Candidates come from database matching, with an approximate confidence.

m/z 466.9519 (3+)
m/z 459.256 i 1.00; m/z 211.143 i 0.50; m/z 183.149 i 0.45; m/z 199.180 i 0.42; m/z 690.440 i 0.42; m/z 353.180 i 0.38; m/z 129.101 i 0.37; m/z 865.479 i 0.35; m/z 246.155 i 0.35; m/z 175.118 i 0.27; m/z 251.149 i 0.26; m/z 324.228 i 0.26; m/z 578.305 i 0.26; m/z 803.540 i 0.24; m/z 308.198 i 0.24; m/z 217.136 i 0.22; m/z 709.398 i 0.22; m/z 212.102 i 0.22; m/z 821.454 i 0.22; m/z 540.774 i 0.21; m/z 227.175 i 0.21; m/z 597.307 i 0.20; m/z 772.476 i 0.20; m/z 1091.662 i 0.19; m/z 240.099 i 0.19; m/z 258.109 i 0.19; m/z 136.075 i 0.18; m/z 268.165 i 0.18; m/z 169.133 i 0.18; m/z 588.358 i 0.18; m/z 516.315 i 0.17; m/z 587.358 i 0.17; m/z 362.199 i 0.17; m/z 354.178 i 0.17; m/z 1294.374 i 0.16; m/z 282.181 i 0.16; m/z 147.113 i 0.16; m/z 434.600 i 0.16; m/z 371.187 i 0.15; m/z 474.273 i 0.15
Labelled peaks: y(1)-H2O+ 129.101, y(1)+ 147.113, b(3)+ 308.198, PLL internal 324.228, y(3)+ 362.199, y(12)+++ 434.600, y(4)+ 459.256, y(5)-H2O+ 578.305, y(6)+ 709.398, b(8)+ 803.540, y(8)+ 865.479, y(10)+ 1091.662
First choice: PPLLLGVLHPNTK (prob. 99%)
Mods: none
Formula: C66H111N17O16
Mass error: -4.0 ppm
Intensity explained: 35%
Source protein: Adipocyte plasma membrane-associated protein (APMAP, Q9HDC9)
Position in protein: 75-87
Species: Homo sapiens
Measured neutral mass: 1397.834 Da
Stretches of unproven order: P2-L3, G6-V7, N11-T12

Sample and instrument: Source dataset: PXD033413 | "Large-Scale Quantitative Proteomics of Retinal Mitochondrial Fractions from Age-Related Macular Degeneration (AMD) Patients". Origin (species): Homo sapiens. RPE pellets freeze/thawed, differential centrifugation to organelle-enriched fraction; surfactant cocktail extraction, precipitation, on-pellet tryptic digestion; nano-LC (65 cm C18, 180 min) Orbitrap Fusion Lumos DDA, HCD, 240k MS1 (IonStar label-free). Sample conditions: material: retinal pigment epithelium, organelle-enriched fraction; clinical group: no AMD (Minnesota Grading System stage 1). Digested with trypsin. Instrument | Orbitrap Fusion Lumos.